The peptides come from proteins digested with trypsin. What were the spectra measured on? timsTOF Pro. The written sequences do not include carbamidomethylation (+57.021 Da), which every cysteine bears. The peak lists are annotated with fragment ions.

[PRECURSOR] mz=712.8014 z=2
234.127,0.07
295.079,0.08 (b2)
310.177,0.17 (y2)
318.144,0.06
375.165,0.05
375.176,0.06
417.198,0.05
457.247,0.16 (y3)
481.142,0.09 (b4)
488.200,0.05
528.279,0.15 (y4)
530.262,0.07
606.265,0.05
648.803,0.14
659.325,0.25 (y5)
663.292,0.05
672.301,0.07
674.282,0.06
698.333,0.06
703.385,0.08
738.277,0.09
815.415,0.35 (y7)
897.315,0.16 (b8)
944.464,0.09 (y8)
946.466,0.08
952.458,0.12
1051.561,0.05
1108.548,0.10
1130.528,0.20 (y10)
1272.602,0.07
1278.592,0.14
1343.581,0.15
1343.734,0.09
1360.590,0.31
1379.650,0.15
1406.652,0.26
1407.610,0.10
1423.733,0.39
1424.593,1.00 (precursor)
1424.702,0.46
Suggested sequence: M(ox)M(ox)GEEGVMAFYK
How sure: confident, 99%
Modifications: oxidation on M1 and oxidation on M2
Chemical formula: C61H93N13O20S3
Theoretical neutral mass: 1423.5822 Da
Precursor error: +4.2 ppm
Share of listed intensity explained: 44%
Cleavages seen: 7 of 11
Observed mass: 1423.588 Da